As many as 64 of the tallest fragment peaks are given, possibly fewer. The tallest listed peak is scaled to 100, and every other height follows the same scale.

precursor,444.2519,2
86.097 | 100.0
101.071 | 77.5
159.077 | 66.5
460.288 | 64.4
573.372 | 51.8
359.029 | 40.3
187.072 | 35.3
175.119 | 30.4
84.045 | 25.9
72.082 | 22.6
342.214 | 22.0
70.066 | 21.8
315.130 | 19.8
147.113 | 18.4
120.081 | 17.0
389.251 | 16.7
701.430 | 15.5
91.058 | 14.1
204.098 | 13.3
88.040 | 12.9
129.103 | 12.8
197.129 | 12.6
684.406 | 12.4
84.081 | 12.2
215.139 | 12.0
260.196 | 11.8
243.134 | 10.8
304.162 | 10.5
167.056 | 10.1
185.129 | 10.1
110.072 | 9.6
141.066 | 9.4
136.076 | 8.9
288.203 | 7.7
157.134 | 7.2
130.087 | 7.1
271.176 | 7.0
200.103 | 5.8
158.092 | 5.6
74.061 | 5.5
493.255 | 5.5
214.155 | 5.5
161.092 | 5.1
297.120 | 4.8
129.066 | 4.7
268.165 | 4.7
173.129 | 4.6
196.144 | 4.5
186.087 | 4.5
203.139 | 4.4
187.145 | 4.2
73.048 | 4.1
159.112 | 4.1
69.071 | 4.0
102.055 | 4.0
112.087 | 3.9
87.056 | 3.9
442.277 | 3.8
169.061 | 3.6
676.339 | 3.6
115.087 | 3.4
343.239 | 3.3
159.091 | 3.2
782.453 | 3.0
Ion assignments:
- y1, 175.119
- y2, 288.203
- y3, 389.251
- y4, 460.288
- y5, 573.372
- y6, 701.430
- b2, 187.072
- b3, 315.130
- y1-NH3, 158.092
- y2-NH3, 271.176
- y4-H2O, 442.277
- y6-NH3, 684.406
- y6-H2O^2, 342.214
- b2-H2O, 169.061
- b3-H2O, 297.120
- a1, 88.040
- a2, 159.077
- int IA-CO, 157.134
- int IA, 185.129
- int TL-CO, 187.145
- int TL-H2O, 197.129
- int AQ, 200.103
- int TL, 215.139
- Imm-T, 74.061
- Imm-Q-NH3, 84.045
- Imm-L/I, 86.097
- Imm-Q, 101.071
- Imm-R-NH3, 112.087
Sequence: DAQIATLR [99%]
Formula: C37H66N12O13; Calculated mass: 886.4872 Da; Precursor mass error: +2.3 ppm; Matched intensity: 66%; Bond coverage: 6 of 7; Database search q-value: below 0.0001; Observed mass: 886.489 Da

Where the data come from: Digestion: trypsin. MS2 fragmentation method: HCD.